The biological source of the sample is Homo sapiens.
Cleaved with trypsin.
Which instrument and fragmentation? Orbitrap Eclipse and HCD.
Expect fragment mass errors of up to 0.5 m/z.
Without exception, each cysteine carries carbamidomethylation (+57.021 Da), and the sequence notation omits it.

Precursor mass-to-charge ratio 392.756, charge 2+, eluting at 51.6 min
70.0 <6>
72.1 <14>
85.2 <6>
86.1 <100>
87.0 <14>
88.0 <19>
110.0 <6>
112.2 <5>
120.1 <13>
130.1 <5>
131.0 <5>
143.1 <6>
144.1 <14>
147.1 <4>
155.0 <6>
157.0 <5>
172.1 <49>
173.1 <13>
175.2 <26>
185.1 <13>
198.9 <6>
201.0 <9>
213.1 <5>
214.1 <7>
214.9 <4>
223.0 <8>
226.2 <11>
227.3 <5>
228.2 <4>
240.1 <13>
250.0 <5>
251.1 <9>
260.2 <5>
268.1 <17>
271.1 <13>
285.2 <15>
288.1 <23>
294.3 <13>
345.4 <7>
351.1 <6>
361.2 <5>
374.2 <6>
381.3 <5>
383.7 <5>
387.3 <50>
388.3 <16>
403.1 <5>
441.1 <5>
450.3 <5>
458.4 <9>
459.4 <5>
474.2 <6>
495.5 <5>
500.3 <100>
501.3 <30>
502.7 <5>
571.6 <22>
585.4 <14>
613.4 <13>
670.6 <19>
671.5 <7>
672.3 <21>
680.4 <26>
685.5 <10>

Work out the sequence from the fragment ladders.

The precursor at m/z 392.756 with charge 2+ has a neutral mass of 783.497 Da.

y series, reading in from the C-terminus, initial value water plus a proton (19.018):
y1 175.2: +156.2 = R
y2 288.1: +112.9 = L/I
y3 387.3: +99.2 = V
y4 500.3: +113.0 = L/I
y5 613.4: +113.1 = L/I
y6 670.6: +57.2 = G
Mass difference, last y ion to MH+: 113.9 = N

Reading from the N-terminal end, the b series starts at a proton (1.007):
b2 172.1: +171.1 = a gap that fits G + N (order open)
b3 285.2: +113.1 = L/I

Match = NGLLVIR, mass (calc.) = 783.497 Da. The steps do not tell L from I, so the letters chosen there are not shown by the ladders.

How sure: 99%
Assignments:
| m/z | ion |
|---|---|
| 500.3 | y4 |
| 86.1 | imm(L/I) |
| 387.3 | y3 |
| 172.1 | b2 |
| 501.3 | y4 isotope |
| 175.2 | y1 |
| 288.1 | y2 |
| 670.6 | y6 |
| 268.1 | b3-NH3 |
| 388.3 | y3 isotope |
| 285.2 | b3 |
| 72.1 | imm(V) |
| 144.1 | a2 |
| 613.4 | y5 |
| 671.5 | y6 isotope |
| 155.0 | b2-NH3 |
| 381.3 | b4-NH3 |
| 383.7 | prec-H2O 2+ |